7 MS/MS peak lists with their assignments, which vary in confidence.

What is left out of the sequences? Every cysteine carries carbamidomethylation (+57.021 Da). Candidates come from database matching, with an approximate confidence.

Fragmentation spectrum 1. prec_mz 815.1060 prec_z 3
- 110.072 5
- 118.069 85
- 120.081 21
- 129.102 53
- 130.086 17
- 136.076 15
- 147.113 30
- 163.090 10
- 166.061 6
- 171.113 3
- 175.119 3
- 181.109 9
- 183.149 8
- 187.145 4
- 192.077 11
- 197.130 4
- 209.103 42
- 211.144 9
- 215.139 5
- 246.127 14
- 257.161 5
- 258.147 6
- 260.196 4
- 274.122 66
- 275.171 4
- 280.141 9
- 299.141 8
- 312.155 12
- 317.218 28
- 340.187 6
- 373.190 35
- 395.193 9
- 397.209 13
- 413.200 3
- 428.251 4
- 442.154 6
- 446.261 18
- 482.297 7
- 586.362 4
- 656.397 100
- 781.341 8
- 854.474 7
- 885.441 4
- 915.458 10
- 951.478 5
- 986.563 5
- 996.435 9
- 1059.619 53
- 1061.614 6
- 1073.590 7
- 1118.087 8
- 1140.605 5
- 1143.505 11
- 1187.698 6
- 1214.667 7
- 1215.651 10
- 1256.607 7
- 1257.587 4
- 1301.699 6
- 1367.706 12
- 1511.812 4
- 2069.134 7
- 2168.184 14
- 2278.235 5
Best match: AHAS[Formyl]TEGVTNFLKPSVAGFLLQK
Confidence in the match: 20%
Competing matches: AHAST[Formyl]EGVTNFLKPSVAGFLLQK (15%)
Peak assignments (top candidate): 1059.62 -> y10 | 129.10 -> y1-18 | 209.10 -> b2 | 147.11 -> y1 | 120.08 -> imm(F) | 130.09 -> y1-17 | 1143.51 -> b11 | 280.14 -> b3 | 181.11 -> a2 | 996.44 -> b10 | 781.34 -> b8 | 1118.09 -> y21^2 | 1256.61 -> b12 | 1073.59 -> y20-18^2 | 258.15 -> y2-17 | 1187.70 -> y11 | 257.16 -> y2-18 | 110.07 -> imm(H) | 275.17 -> y2

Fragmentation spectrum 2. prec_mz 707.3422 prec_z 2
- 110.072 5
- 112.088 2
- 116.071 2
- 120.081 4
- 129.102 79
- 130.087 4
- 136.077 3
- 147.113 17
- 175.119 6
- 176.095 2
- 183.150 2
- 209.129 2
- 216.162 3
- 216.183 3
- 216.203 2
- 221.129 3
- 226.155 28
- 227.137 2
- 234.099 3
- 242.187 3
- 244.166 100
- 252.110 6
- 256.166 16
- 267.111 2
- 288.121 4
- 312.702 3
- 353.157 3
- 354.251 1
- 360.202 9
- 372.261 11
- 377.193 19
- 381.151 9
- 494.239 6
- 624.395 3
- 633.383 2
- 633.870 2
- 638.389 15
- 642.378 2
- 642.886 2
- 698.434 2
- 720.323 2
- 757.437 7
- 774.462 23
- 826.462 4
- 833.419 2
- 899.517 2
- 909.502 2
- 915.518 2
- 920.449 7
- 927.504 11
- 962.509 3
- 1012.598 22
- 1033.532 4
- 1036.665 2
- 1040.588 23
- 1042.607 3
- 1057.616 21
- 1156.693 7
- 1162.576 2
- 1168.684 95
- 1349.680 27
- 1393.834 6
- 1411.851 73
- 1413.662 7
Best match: GGHELSLSTGN[Deamidated]AGGR
Confidence in the match: 70%
Peak assignments: 360.20 -> y4 | 381.15 -> b4 | 920.45 -> y10 | 175.12 -> y1 | 252.11 -> b3 | 494.24 -> b5 | 110.07 -> imm(H) | 1033.53 -> y11 | 234.10 -> b3-18 | 353.16 -> a4 | 833.42 -> y9 | 1162.58 -> y12 | 112.09 -> imm(R-17) | 720.32 -> y8

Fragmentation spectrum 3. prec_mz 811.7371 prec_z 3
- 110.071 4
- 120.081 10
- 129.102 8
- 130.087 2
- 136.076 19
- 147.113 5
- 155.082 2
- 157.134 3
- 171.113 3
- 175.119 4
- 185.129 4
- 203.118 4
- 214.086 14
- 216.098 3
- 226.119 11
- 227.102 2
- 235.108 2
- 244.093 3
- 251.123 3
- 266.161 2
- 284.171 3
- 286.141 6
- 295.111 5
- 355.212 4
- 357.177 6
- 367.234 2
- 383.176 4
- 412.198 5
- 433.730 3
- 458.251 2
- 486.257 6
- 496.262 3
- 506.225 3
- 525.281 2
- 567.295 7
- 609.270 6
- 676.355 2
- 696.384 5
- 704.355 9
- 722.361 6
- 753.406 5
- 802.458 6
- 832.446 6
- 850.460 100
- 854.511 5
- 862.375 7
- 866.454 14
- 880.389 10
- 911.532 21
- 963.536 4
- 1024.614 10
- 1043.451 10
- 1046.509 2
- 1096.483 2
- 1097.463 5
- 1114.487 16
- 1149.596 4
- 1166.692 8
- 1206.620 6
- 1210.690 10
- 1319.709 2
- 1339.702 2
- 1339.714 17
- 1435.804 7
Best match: FM[Oxidation]TNVN[Deamidated]GVYAIGDAIPGPMLAHK
Confidence in the match: 95%
Peak assignments: 850.46 -> y8 | 136.08 -> imm(Y) | 1114.49 -> b10 | 880.39 -> b8 | 120.08 -> imm(F) | 1043.45 -> b9 | 129.10 -> y1-18 | 567.30 -> internal PGPMLA | 862.38 -> b8-18 | 609.27 -> b5 | 357.18 -> internal AIGD | 286.14 -> internal IGD | 1206.62 -> y12 | 753.41 -> y7 | 696.38 -> y6 | 1097.46 -> b10-17 | 295.11 -> b2 | 147.11 -> y1 | 185.13 -> internal AI | 110.07 -> imm(H) | 1149.60 -> y11 | 963.54 -> y9 | 355.21 -> y3 | 383.18 -> internal PGPM | 496.26 -> internal PGPML | 284.17 -> y2 | 171.11 -> internal IG | 216.10 -> internal TN | 157.13 -> internal AI-28 | 244.09 -> internal GDA | 266.16 -> y2-18 | 1096.48 -> b10-18 | 235.11 -> internal YA | 130.09 -> y1-17 | 155.08 -> internal PG | 1319.71 -> y13

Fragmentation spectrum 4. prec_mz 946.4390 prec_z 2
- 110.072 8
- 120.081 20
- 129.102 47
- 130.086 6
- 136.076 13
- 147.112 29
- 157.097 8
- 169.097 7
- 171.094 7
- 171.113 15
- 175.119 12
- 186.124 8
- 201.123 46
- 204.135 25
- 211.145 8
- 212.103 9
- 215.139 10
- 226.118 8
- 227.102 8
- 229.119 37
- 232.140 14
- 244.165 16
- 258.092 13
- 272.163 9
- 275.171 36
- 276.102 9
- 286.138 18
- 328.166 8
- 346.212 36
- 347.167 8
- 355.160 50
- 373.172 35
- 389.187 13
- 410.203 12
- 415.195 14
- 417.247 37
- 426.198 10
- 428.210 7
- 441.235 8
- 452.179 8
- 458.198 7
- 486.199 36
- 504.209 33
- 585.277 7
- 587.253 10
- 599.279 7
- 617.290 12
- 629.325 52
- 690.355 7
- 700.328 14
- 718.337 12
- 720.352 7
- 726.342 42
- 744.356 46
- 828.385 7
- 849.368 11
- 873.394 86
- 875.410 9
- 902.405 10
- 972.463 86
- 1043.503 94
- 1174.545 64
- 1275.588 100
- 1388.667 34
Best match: DLGSMLTMAVES[Formyl]PDAAAGK
Confidence in the match: 90%
Peak assignments: 1275.59 -> y13 | 1043.50 -> y11 | 873.39 -> y9 | 972.46 -> y10 | 1174.55 -> y12 | 629.33 -> y7 | 355.16 -> b4-18 | 129.10 -> y1-18 | 744.36 -> y8 | 201.12 -> a2 | 726.34 -> y8-18 | 229.12 -> b2 | 417.25 -> y5 | 346.21 -> y4 | 275.17 -> y3 | 486.20 -> b5-18 | 373.17 -> b4 | 1388.67 -> y14 | 504.21 -> b5 | 147.11 -> y1 | 204.14 -> y2 | 286.14 -> b3 | 171.11 -> internal LG | 700.33 -> b7-18 | 389.19 -> internal LGSM | 258.09 -> internal GSM-18 | 617.29 -> b6 | 718.34 -> b7 | 849.37 -> b8 | 426.20 -> internal PDAAA | 215.14 -> internal LT | 902.41 -> b9-18 | 276.10 -> internal GSM | 186.12 -> y2-18 | 599.28 -> b6-18 | 130.09 -> y1-17

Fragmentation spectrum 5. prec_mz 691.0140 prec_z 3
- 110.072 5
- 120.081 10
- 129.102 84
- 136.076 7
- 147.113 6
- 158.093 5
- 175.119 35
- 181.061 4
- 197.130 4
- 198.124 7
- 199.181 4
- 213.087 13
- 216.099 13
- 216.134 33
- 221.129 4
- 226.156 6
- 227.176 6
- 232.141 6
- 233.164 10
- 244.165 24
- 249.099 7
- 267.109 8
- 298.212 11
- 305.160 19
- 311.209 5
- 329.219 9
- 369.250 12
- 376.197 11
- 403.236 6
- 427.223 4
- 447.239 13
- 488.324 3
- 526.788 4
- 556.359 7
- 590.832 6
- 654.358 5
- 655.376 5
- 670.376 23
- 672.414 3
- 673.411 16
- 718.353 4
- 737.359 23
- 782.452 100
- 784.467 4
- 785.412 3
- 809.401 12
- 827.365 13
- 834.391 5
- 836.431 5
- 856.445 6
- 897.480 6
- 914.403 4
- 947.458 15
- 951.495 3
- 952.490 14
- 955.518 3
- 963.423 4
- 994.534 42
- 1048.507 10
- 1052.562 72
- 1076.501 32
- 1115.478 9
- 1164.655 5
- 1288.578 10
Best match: IFGREDTQEPDPEGRVPK picked at isotope +1
Confidence in the match: 90%
Peak assignments: 782.45 -> y7 | 129.10 -> y1-18 | 994.53 -> y9 | 1076.50 -> b9 | 244.17 -> y2 | 947.46 -> b8 | 233.16 -> a2 | 120.08 -> imm(F) | 1288.58 -> b11 | 1048.51 -> a9 | 556.36 -> y5 | 147.11 -> y1 | 226.16 -> y2-18 | 897.48 -> y8 | 718.35 -> b6

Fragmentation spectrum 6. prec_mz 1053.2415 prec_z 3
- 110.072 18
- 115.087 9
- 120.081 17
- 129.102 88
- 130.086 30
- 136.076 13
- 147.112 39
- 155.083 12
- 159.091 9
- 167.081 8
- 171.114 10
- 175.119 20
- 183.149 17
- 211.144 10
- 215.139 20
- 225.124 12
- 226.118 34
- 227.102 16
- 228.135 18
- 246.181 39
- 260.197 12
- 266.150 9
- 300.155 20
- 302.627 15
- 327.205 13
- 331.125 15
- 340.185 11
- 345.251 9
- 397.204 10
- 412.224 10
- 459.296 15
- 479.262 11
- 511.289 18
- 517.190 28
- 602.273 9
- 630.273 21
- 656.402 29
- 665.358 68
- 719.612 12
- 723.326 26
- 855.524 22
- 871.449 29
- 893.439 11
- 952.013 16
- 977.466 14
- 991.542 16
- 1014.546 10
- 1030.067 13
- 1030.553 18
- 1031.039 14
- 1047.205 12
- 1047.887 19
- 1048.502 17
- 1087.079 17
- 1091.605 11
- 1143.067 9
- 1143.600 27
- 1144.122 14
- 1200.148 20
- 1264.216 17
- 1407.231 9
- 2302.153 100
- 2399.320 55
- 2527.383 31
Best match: ADTNDLKLNLGVGAYRTEELQPSVLNVVK picked at isotope +1
Confidence in the match: 90%
Peak assignments: 2302.15 -> b21 | 129.10 -> y1-18 | 2399.32 -> y22 | 246.18 -> y2 | 147.11 -> y1 | 2527.38 -> y23 | 130.09 -> y1-17 | 871.45 -> b8 | 517.19 -> b5 | 855.52 -> y8 | 630.27 -> b6 | 1200.15 -> y22^2 | 511.29 -> internal PSVLN | 228.14 -> internal VGA | 1264.22 -> y23^2 | 952.01 -> y17^2 | 459.30 -> y4 | 331.13 -> internal DTN | 136.08 -> imm(Y) | 1030.07 -> y19^2 | 1047.21 -> prec-17^3 | 345.25 -> y3 | 1143.07 -> b21-17^2 | 602.27 -> a6

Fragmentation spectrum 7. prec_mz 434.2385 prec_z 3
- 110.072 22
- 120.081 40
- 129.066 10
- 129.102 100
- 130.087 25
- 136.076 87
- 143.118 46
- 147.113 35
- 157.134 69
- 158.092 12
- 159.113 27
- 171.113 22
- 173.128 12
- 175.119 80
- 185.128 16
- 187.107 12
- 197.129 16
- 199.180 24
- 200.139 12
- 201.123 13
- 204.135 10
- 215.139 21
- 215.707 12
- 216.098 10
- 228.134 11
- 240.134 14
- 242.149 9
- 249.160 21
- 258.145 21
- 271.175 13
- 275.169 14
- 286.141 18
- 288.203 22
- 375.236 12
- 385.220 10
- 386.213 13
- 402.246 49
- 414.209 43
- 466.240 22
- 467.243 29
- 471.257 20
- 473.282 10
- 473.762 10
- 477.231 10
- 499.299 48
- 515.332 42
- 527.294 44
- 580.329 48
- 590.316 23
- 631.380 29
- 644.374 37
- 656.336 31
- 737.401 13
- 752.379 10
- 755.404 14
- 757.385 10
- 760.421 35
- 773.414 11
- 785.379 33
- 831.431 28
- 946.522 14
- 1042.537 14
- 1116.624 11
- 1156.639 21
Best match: GREALEEINIR picked at isotope +1
Confidence in the match: 99%
Peak assignments: 175.12 -> y1 | 402.25 -> y3 | 499.30 -> a5 | 527.29 -> b5 | 414.21 -> b4 | 515.33 -> y4 | 644.37 -> y5 | 785.38 -> b7 | 656.34 -> b6 | 288.20 -> y2 | 755.40 -> y6-18 | 386.21 -> a4 | 271.18 -> y2-17 | 158.09 -> y1-17 | 773.41 -> y6 | 757.39 -> a7 | 385.22 -> y3-17

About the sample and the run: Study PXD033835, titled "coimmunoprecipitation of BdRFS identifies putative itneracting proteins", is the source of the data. The biological material was derived from Brachypodium distachyon. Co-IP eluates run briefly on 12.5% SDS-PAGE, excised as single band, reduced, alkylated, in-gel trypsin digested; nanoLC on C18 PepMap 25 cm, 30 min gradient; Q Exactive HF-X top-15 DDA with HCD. Proteins were cut into peptides with trypsin. Fragments with a clear isotope pattern were recalculated as singly charged ions.